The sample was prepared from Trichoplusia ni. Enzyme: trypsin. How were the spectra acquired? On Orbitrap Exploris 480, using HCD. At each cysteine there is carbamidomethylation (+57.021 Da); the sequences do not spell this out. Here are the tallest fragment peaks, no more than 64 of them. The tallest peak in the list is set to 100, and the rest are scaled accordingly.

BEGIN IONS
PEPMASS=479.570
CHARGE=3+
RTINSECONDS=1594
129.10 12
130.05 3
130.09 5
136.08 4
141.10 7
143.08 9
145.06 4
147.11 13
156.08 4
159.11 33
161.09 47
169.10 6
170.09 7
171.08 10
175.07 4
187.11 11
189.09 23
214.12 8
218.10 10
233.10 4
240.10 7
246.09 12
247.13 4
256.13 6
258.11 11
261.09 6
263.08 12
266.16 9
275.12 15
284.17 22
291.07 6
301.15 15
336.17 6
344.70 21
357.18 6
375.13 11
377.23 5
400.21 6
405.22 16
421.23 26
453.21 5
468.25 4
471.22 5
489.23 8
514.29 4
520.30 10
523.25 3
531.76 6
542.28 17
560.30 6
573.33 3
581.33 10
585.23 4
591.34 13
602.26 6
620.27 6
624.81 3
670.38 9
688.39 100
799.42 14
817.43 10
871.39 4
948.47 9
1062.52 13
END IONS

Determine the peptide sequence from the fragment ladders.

The precursor ion (m/z 479.570, charge 3+) has a neutral mass of 1435.688 Da.

Starting from water plus a proton (19.018), the y series reads from the C-terminus:
y1 147.11: +128.09 = K
y2 284.17: +137.06 = H
y3 421.23: +137.06 = H
y4 520.30: +99.07 = V
y5 591.34: +71.04 = A
y6 688.39: +97.05 = P
y7 817.43: +129.04 = E
y8 948.47: +131.04 = M
y9 1062.52: +114.05 = N
MH+ exceeds the last y ion by 374.18, corresponding to an open gap

b series, N-terminal end first, starting from the mass of a proton (1.007):
b2 189.09: +188.08 = perhaps S + T (order unknown)
b ion 489.23: +300.14 = perhaps H + Y, or N + W (order unknown)
b ion 620.27: +131.04 = M

The complement of y 1062.52 lies 186.09 from b 189.09: perhaps W, or S + V (order unknown)

These steps get as far as <gap 188.08><gap 186.09>NMEPAVHHK, leaving the gaps open.

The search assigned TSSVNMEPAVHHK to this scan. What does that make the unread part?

The gap of 188.08 is TS, calculated 188.080.
The gap of 186.09 is SV, calculated 186.100.
Whole peptide: calculated 1435.688 Da, measured 1435.688.

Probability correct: 0.99
Ions assigned: 129.10 y1-H2O; 130.09 y1-NH3; 141.10 internal PA-CO; 147.11 y1; 159.11 internal SV-CO; 161.09 a2; 169.10 internal PA; 171.08 b2-H2O; 175.07 internal SS; 187.11 internal SV; 189.09 b2; 214.12 internal VN; 218.10 internal NM-CO; 233.10 internal ME-CO; 246.09 internal NM; 247.13 internal HH-CO; 258.11 b3-H2O; 261.09 internal ME; 266.16 y2-H2O; 275.12 internal HH; 284.17 y2; 301.15 internal SVN; 344.70 y6 2+; 357.18 b4-H2O; 375.13 internal NME; 400.21 y7-H2O 2+; 405.22 internal PAVH; 421.23 y3; 471.22 b5-H2O; 489.23 b5; 520.30 y4; 523.25 y9-NH3 2+; 531.76 y9 2+; 542.28 internal PAVHH; 591.34 y5; 602.26 b6-H2O; 620.27 b6; 624.81 y11 2+; 688.39 y6; 799.42 y7-H2O; 817.43 y7; 948.47 y8; 1062.52 y9